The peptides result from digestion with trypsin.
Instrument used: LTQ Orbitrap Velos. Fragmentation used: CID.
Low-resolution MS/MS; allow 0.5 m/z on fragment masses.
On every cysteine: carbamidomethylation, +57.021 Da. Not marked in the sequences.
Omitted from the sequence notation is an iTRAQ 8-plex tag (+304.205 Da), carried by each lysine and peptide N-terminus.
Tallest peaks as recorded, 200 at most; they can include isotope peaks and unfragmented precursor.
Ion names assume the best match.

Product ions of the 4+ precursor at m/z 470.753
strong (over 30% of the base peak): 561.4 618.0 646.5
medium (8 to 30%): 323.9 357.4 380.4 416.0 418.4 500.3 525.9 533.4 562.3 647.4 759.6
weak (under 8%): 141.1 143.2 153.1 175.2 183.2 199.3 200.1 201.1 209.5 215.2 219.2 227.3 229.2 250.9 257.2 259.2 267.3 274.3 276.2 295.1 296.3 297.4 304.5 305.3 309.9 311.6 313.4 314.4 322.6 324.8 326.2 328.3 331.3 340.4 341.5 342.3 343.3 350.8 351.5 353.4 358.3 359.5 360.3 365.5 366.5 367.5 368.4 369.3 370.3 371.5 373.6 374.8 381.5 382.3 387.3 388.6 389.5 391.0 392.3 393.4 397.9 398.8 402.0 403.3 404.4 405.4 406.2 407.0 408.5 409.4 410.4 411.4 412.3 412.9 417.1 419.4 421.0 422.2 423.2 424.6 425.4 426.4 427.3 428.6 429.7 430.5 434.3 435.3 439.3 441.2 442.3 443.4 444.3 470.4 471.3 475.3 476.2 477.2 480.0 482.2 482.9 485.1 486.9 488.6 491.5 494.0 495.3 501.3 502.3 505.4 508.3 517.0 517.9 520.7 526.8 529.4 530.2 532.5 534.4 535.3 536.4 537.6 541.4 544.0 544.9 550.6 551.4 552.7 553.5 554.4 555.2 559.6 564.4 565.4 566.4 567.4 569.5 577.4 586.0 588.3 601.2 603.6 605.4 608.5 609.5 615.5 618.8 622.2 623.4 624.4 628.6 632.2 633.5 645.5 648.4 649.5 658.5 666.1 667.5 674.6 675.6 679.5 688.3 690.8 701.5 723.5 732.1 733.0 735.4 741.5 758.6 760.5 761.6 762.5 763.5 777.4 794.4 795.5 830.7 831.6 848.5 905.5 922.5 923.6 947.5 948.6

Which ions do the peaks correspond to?
ion	m/z
y2 +VR	274.3
y4 +PE	500.3
y5 +M[+15.9949]	647.4
y6^2 +M[+15.9949]	397.9
y7 +Q	922.5
y8^2 +Q	525.9
y9^2 +A	561.4
y10^2 +I	618.0
y11^2 +L	674.6
y12^2 +D	732.1
b1 +L	418.4
b2 +D	533.4
b3 +L	646.5
b3^2	323.9
b4 +I	759.6
b4^2	380.4
b5^2 +A	416.0
b7^2 +QQ	544.0
b1+i	419.4
y4+i	501.3
b2+i	534.4
y5+i	648.4
b4+i	760.5
y7+i	923.6

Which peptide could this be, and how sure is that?
LDLIAQQM[+15.9949]M[+15.9949]PEVR
Conf.: very high
Also possible: nothing close

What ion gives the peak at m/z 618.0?
Peak m/z 618.0 -> y10^2: the last 10 residues (IAQQMMPEVR), charge 2+.